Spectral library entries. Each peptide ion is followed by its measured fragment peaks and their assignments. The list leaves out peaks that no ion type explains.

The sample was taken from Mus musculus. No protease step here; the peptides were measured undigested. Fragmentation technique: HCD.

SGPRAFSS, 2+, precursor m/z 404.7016
106.051 100 y1
117.066 24 a2
120.081 54 immonium F
145.061 40 b2
175.072 40 y2-H2O
193.082 64 y2
219.113 8 int(AF)
235.108 6 int(FS)
254.162 6 int(PR)
299.659 7 b6-H2O 2+
308.664 9 b6 2+
323.669 8 y6-H2O 2+
332.675 10 y6 2+
343.175 8 b7-H2O 2+
352.180 11 b7 2+
398.215 20 b4
441.258 15 a5
469.253 26 b5
472.268 10 int(PRAF)
559.300 12 int(PRAFS)
588.326 73 a6
598.311 6 b6-H2O
616.321 93 b6
646.331 8 y6-H2O
664.343 37 y6
675.358 33 a7
685.343 31 b7-H2O
703.353 46 b7
721.364 12 y7
Confidence: very high, 99%

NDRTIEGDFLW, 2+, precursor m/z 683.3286
102.056 6 immonium E
120.081 99 immonium F
159.092 29 immonium W
187.144 4 int(TI-CO)
205.097 100 y1
215.139 4 int(TI)
233.165 7 int(FL-CO)
261.160 4 int(FL)
318.182 28 y2
320.124 6 int(GDF)
386.179 3 b3
451.205 11 b8 2+
572.316 3 a5
600.311 8 b5
729.353 18 b6
786.374 3 b7
901.401 83 b8
1020.476 5 a9
1048.470 85 b9
1133.560 32 a10
1161.555 64 b10
Confidence: very high, 99%

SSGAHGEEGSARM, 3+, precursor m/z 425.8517
101.071 9 int(GA-CO)
102.055 53 immonium E
110.072 90 immonium H
129.066 43 int(GA)
145.061 13 int(SG)
147.076 100 a2
157.061 9 b2-H2O
175.071 52 b2
195.088 10 int(HG)
249.112 22 b6 2+
266.125 28 int(GAH)
353.157 11 int(SGAH)
377.196 16 y3
464.229 19 y4
478.206 14 y9-H2O 2+
487.211 91 y9 2+
521.250 47 y5
542.236 11 y11-H2O 2+
551.241 86 y11 2+
585.751 18 y12-H2O 2+
594.757 71 y12 2+
650.293 28 y6
779.335 15 y7
836.356 79 y8
Confidence: very high, 99%

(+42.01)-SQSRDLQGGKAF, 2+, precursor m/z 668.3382
120.081 10 immonium F
130.050 14 b1
166.087 19 y1
237.124 16 y2
240.098 14 b2-H2O
243.146 28 int(GGK)
314.183 12 int(GGKA)
357.178 7 int(DLQ)
365.219 10 y3
371.204 5 int(QGGK)
479.262 12 y5
501.243 7 b4
541.274 6 b10-H2O 2+
576.793 49 b11-H2O 2+
585.798 100 b11 2+
616.270 21 b5
659.333 13 p-H2O 2+
729.354 18 b6
829.418 6 a7
857.413 54 b7
914.434 20 b8
954.429 8 b9-NH3
971.456 55 b9
1099.552 14 b10
Confidence: very high, 99%